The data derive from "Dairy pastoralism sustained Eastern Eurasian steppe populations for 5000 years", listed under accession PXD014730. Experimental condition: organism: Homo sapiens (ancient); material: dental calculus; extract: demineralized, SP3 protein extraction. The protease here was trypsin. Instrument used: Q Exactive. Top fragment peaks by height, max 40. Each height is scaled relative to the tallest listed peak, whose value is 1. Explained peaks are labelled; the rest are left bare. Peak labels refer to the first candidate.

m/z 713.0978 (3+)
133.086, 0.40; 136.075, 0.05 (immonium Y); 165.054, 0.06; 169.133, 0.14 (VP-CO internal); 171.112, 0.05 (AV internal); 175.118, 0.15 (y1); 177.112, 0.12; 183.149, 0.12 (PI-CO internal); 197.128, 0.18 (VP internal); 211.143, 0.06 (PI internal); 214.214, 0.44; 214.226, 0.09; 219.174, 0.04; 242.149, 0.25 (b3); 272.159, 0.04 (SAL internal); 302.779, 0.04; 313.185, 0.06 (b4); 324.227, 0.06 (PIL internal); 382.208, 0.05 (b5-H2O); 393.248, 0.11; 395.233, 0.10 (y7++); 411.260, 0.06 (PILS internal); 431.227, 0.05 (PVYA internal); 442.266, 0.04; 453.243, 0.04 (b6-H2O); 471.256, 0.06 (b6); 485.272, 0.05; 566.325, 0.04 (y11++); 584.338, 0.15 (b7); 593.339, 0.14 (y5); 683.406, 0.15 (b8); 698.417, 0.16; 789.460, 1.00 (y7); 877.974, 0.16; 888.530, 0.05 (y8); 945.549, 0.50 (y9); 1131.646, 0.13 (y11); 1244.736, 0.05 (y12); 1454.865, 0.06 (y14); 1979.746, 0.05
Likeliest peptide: AAVASALVPILSVGVPVYAIAR
Confidence: high, 99%
Other contenders: none
Molecular formula: C100H169N25O26 | Precursor mass error: +2.1 ppm | Share of listed intensity explained: 68% | Bond coverage: 12 of 21 | Neutral mass: 2136.272 Da